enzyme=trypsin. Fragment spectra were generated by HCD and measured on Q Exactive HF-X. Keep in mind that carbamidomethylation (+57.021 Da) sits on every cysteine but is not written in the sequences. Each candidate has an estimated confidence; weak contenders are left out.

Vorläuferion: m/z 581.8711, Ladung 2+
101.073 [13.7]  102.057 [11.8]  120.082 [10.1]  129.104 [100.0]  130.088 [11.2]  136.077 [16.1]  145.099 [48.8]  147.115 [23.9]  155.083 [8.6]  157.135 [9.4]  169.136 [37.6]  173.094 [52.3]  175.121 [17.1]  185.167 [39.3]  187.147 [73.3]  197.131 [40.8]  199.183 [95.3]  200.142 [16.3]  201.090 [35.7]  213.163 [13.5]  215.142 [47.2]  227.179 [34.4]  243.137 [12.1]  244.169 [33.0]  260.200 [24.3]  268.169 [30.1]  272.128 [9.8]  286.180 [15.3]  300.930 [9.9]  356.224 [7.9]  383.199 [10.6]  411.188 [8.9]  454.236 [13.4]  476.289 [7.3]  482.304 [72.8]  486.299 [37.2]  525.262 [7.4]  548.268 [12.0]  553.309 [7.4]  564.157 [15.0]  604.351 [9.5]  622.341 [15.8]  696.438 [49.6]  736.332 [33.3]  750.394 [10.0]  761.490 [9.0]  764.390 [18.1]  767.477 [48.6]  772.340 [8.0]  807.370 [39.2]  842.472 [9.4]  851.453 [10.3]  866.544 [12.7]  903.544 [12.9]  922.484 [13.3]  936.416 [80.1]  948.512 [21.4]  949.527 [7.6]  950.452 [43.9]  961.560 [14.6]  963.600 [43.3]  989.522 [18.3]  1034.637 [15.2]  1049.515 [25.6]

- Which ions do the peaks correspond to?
  147.115 is y1 +K, 260.200 is y2 +I, 486.299 is y4 +PE, 696.438 is y6 +PI, 767.477 is y7 +A, 866.544 is y8 +V, 963.600 is y9 +P, 482.304 is y9 2+, 1034.637 is y10 +A, 200.142 is b2 +KA, 903.544 is b9, 129.104 is y1-H2O, 130.088 is y1-NH3, 268.169 is int APV, 102.057 is imm(E)

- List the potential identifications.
  1. KAPVAPIPEIK | 99%
Likely co-fragmented peptide: LIEAGMNVCR [z=2] - 175.121 is y1, 227.179 is b2, 356.224 is b3, 548.268 is y4, 736.332 is y6, 807.370 is y7, 936.416 is y8